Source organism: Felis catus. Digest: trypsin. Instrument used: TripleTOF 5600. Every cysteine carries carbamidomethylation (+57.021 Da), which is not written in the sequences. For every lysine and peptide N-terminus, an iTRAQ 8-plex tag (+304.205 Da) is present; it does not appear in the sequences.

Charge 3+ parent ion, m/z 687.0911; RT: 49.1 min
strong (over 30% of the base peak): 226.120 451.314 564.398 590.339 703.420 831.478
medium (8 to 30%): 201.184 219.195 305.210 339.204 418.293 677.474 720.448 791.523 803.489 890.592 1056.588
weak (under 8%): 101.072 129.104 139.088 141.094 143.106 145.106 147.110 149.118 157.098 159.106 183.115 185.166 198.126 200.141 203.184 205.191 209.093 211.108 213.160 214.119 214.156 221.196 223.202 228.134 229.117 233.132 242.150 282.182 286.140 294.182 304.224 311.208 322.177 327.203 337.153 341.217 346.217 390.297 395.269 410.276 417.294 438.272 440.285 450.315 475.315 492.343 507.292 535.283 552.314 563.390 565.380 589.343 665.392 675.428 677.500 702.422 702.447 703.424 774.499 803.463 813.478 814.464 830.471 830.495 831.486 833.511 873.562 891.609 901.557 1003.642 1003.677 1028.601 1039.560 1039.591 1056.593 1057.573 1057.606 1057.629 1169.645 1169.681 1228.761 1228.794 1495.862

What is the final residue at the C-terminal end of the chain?
Residue: lysine (K).

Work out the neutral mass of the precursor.
It comes to 2058.251 Da, via (m/z − 1.00728) × 3.

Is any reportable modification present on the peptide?
No, nothing to report.

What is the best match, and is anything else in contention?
{"IGDLQPQIVNLLK": 0.99}

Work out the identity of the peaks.
305.210: whole tag
327.203: int. IVN
341.217: int. QIV
390.297: a1
418.293: b1
440.285: int. IVNL
451.314: y1
475.315: b2
564.398: y2
590.339: b3
665.392: int. PQIVNL
675.428: a4
677.474: y3
703.424: b4
774.499: y4-NH3
791.523: y4
803.489: a5
813.478: b5-H2O
814.464: b5-NH3
831.486: b5
873.562: y5-NH3
890.592: y5
1003.677: y6
1028.601: a7
1039.560: b7-NH3
1056.593: b7
1169.681: b8
1228.794: y8
1495.862: b11